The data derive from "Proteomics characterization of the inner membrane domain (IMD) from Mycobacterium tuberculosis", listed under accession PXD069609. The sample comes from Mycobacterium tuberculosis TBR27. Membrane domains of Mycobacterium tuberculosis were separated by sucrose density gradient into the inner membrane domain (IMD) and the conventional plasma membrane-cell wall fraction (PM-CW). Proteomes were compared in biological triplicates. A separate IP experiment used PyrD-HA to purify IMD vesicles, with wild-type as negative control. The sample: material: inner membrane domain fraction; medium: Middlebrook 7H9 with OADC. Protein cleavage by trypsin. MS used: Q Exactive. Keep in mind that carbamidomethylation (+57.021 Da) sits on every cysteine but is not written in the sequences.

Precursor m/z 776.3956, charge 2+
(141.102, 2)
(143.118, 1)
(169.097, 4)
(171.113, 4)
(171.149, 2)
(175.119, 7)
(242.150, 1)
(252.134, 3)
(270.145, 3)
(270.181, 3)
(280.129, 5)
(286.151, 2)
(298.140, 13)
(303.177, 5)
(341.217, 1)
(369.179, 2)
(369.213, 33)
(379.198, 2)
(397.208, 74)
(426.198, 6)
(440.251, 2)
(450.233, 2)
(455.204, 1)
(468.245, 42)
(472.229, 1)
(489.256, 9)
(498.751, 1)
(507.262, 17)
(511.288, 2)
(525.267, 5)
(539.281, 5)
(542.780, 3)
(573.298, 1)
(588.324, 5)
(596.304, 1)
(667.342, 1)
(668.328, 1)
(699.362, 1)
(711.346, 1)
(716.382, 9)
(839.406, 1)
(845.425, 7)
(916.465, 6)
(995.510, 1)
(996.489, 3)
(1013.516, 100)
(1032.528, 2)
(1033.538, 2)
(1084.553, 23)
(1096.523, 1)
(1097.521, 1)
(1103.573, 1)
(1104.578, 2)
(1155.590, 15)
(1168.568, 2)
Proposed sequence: (-17.03)-QSVVAAPAEQVWQR, probability 99%
Modified residues: cyclisation to pyroglutamate on the N-terminus | Formula: C69H106N20O21 | Theoretical neutral mass: 1550.7841 Da | Precursor mass error: -4.8 ppm | Intensity explained: 95% | Precursor neutral mass: 1550.777 Da | Residues whose order the peaks leave open: Q1-V3
Fragment ions:
141.102: internal AP-CO
143.118: internal VA-CO
169.097: internal AP
171.113: internal VA
175.119: y1
242.150: internal VAA
270.145: a3
270.181: internal VVA
280.129: b3-H2O
286.151: y2-NH3
298.140: b3
303.177: y2
341.217: internal VVAA
369.179: internal APAE
369.213: a4
379.198: b4-H2O
397.208: b4
426.198: internal PAEQ
440.251: a5
450.233: b5-H2O
468.245: b5
472.229: y3-NH3
489.256: y3
498.751: y8-NH3(2+)
507.262: y8(2+)
511.288: a6
525.267: internal PAEQV
539.281: b6
542.780: y9(2+)
588.324: y4
699.362: y5-NH3
711.346: internal PAEQVW
716.382: y5
845.425: y6
916.465: y7
995.510: y8-H2O
996.489: y8-NH3
1013.516: y8
1084.553: y9
1155.590: y10